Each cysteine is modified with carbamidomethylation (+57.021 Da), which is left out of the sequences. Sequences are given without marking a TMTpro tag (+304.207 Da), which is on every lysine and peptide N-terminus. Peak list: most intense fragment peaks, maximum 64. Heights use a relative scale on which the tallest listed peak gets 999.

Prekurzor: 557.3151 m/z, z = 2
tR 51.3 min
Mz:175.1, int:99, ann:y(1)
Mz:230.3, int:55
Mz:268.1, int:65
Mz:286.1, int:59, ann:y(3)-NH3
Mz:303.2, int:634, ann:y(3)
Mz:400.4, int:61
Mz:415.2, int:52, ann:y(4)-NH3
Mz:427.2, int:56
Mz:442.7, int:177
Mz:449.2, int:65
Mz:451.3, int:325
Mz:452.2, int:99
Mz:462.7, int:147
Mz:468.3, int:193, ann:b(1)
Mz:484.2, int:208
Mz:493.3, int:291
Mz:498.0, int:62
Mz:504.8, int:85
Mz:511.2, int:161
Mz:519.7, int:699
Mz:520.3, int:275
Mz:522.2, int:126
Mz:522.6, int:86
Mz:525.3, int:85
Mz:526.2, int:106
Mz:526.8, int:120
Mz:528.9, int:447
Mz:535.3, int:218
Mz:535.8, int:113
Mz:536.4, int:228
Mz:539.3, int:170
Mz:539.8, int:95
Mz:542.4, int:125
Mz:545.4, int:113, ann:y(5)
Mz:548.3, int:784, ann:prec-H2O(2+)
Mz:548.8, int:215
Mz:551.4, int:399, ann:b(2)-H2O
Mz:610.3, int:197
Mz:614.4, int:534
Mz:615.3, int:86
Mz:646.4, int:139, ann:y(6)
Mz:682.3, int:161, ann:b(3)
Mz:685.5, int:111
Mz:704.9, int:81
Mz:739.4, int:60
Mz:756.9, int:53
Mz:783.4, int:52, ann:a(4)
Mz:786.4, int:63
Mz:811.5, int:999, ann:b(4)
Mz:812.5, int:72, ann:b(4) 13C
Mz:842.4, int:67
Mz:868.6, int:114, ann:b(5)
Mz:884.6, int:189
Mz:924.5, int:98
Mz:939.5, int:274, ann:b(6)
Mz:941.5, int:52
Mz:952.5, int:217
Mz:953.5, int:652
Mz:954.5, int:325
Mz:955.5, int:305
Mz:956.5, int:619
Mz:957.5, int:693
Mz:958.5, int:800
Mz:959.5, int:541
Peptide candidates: {"YTLEGAR": "very high, 99%"}
PTMs: only the fixed ones
Formula: C43[13C]7H81N11[15N]2O15
Theoretical neutral mass: 1112.6151 Da
Matched intensity: 28%
Cleavages seen: 6 of 6
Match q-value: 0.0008
Source protein: Phosphomannomutase (KY5_5049c, A0A291QEX6)
Protein positions: 489-495
Organism: Streptomyces formicae

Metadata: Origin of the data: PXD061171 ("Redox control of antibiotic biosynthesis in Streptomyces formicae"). The origin of the sample is Streptomyces formicae. Experimental condition: material: whole-cell biomass; medium: SFM agar; time: 5 days growth. Enzyme: trypsin. The measurements used Orbitrap Eclipse as the mass spectrometer and CID for fragmentation. Expect fragment mass errors of up to 0.5 m/z.